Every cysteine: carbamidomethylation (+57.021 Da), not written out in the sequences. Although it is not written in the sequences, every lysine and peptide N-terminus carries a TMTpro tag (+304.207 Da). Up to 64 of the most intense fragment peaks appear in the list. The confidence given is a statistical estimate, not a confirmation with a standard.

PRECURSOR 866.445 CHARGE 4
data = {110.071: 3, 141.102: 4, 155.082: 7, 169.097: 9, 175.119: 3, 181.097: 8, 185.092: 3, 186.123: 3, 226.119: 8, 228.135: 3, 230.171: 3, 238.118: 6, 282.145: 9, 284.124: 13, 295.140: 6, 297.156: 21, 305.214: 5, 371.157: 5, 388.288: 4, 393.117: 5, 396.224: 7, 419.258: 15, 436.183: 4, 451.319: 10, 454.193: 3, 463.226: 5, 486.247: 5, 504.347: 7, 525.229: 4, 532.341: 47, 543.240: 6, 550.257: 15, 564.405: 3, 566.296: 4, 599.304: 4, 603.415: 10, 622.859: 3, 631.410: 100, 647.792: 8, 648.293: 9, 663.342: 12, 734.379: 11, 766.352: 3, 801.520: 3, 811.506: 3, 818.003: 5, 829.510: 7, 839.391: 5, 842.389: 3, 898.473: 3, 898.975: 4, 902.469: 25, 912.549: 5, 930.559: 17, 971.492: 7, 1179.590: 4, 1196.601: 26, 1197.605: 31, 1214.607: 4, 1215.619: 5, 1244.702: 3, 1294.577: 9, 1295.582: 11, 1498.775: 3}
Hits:
#1 NLVPTTPGESTAPAQVSTLPQS(+79.97)PAALSSSNR (0.90)
Modifications: phosphorylation on S22
Chemical formula: C138[13C]7H242N39[15N]2O54P
Theoretical neutral mass: 3461.7364 Da
Bond coverage: 12 of 30
From protein: Isoform 3 of Zinc finger CCCH-type antiviral protein 1 (ZC3HAV1, Q7Z2W4-3)
Precursor neutral mass: 3461.751 Da
Order taken from the database: P4-T5, P7-L19, P20-S22, P23-A24, S28-N30
Annotation:
141.102: int(AP-CO)
155.082: int(PG)
169.097: int(AP)
175.119: y(1)
226.119: int(PQ)
228.135: int(QV)
284.124: int(PGE)
297.156: int(PAQ)
305.214: intact tag
371.157: int(PGES)
393.117: int(PQS(+79.97))
396.224: int(PAQV)
419.258: b(1)
463.226: y(4)
486.247: y(10)-H3PO4++
504.347: a(2)
532.341: b(2)
543.240: int(PGESTA)
550.257: y(5)
603.415: a(3)
631.410: b(3)
647.792: y(12)++
648.293: y(12)++ isotope
663.342: y(6)
734.379: y(7)
801.520: a(5)
811.506: b(5)-H2O
829.510: b(5)
839.391: y(16)-NH3++
898.473: y(18)-H3PO4++
898.975: y(18)-H3PO4++ isotope
902.469: y(9)
912.549: b(6)-H2O
930.559: b(6)
971.492: y(10)-H3PO4
1196.601: y(12)-H3PO4
1197.605: y(12)-H3PO4 isotope
1294.577: y(12)
1295.582: y(12) isotope

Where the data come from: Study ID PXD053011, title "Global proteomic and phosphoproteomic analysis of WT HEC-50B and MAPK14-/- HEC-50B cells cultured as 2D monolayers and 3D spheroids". The sample was sourced from Homo sapiens. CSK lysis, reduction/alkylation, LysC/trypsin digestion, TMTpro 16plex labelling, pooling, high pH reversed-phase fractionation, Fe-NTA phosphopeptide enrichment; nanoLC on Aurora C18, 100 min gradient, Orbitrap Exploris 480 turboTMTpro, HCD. Recorded for this sample: strain: HEC-50B; material: cells; time: 12 days culture; extract: phosphopeptides (Fe-NTA enrichment); mixed conditions: wild type and MAPK14 knockout, 2D monolayer and 3D spheroid; fraction: 1. The digest was prepared with trypsin. Instrument = Orbitrap Exploris 480; fragmentation = HCD.